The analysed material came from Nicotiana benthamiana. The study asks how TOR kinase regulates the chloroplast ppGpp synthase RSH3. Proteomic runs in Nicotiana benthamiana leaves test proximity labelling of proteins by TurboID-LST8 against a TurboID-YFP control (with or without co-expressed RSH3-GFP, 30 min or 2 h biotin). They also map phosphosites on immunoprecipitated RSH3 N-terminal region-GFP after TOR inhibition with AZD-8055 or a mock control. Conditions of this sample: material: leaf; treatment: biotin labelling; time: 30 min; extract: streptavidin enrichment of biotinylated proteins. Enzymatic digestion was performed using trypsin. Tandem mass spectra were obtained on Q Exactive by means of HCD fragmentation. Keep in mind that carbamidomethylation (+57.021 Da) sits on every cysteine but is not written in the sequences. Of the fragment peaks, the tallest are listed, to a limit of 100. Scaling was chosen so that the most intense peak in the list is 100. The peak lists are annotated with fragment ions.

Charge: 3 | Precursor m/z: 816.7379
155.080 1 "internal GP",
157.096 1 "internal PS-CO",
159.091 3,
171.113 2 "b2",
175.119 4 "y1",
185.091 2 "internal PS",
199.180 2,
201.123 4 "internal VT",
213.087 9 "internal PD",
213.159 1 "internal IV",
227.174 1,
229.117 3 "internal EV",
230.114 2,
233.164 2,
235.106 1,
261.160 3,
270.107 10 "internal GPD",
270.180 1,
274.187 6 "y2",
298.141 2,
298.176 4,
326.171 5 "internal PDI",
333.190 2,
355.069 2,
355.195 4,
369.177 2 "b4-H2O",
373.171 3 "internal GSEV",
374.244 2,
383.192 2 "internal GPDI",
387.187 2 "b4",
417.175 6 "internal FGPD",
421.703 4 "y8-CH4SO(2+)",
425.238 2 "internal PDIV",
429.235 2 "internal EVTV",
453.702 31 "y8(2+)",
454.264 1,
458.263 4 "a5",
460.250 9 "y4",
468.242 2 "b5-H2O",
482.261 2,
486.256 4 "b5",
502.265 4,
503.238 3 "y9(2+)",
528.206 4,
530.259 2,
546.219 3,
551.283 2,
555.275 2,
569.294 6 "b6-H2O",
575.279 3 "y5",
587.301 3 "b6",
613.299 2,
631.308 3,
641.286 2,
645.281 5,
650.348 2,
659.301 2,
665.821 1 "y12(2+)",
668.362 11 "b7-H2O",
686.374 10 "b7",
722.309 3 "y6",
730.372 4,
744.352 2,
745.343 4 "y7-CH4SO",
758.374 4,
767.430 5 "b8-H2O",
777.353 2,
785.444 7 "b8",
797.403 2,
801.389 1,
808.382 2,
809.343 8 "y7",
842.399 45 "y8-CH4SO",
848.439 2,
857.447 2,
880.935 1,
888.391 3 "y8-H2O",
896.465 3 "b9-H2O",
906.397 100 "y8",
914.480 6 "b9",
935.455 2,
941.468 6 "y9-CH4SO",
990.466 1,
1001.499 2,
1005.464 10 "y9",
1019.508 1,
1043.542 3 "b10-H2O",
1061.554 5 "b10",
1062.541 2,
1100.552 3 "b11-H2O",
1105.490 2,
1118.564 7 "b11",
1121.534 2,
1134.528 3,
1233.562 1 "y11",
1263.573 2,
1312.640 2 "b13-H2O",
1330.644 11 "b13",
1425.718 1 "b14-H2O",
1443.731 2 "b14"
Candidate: LGSEVTVVEFGPDIVPSM[Oxidation]DGEVR (0.99)
Modified residues: oxidation on M18
Molecular formula: C106H170N26O38S
Monoisotopic mass: 2447.1890 Da
Error: +1.2 ppm
Explained intensity: 79%
Bond coverage: 19 of 22
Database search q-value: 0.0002